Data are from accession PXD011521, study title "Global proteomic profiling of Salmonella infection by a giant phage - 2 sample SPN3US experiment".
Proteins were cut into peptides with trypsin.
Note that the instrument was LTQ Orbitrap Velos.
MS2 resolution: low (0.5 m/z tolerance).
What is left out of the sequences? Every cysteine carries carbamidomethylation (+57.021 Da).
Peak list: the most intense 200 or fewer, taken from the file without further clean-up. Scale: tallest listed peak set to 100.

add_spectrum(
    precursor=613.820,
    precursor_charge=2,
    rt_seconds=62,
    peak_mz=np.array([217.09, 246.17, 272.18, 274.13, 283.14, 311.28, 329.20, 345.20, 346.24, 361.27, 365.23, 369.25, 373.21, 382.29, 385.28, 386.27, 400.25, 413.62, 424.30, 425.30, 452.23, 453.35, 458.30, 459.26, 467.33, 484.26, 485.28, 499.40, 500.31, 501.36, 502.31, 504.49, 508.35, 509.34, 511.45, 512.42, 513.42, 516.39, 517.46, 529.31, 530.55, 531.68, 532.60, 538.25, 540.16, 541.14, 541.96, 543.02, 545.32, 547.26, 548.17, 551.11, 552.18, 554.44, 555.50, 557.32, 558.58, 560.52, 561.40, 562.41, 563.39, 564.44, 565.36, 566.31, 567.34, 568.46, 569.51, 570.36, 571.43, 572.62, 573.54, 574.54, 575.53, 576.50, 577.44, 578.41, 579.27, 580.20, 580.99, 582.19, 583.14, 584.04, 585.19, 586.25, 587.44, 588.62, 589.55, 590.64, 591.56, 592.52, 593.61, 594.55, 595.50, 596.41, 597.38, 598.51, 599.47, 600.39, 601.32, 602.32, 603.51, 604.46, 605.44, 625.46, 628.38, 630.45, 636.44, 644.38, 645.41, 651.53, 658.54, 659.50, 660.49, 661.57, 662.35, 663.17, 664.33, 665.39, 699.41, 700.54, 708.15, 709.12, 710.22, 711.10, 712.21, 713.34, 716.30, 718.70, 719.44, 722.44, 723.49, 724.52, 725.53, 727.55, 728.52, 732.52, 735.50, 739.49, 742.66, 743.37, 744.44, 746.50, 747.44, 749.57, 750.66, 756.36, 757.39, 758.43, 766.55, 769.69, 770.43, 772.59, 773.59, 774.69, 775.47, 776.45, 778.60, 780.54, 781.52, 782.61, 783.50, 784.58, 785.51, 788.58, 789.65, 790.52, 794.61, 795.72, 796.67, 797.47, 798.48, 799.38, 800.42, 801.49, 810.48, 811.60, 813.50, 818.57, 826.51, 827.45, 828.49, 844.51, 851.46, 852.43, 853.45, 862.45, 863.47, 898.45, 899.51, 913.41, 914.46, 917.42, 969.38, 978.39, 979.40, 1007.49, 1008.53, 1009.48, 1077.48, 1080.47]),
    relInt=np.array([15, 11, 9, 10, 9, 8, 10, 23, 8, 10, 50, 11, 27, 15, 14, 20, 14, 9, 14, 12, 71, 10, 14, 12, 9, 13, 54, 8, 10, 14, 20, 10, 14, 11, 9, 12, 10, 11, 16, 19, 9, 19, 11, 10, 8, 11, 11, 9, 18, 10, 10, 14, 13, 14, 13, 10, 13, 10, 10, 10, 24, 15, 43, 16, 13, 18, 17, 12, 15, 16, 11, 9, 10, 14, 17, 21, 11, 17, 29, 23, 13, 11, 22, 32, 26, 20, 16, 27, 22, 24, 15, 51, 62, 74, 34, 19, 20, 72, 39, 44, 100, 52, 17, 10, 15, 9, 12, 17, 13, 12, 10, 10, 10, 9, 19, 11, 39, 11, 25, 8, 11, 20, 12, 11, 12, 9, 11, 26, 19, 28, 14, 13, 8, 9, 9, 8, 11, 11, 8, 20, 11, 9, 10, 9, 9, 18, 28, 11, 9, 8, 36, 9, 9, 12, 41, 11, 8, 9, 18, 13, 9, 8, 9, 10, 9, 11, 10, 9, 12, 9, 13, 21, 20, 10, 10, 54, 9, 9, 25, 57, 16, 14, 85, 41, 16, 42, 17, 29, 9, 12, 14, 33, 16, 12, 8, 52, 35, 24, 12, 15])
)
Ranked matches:
- GSIAAYVISM[Oxidation]AK, 99%
Formula: C54H91N13O17S
Theoretical neutral mass: 1225.6377 Da
Explained intensity: 19%
Bond coverage: 8 of 11
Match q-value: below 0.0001
Observed mass: 1225.625 Da
Order not fixed by the main ion series: G1-I3, M10-A11
Ions assigned: 329.20 -> b4; 365.23 -> y3; 400.25 -> b5; 452.23 -> y4; 453.35 -> y4 isotope; 485.28 -> y9++; 545.32 -> b6-H2O; 563.39 -> b6; 565.36 -> y5; 566.31 -> y5 isotope; 644.38 -> b7-H2O; 662.35 -> b7; 664.33 -> y6; 665.39 -> y6 isotope; 757.39 -> b8-H2O; 758.43 -> b8-H2O isotope; 775.47 -> b8; 776.45 -> b8 isotope; 827.45 -> y7; 828.49 -> y7 isotope; 844.51 -> b9-H2O; 862.45 -> b9; 863.47 -> b9 isotope; 898.45 -> y8; 899.51 -> y8 isotope; 1080.47 -> b11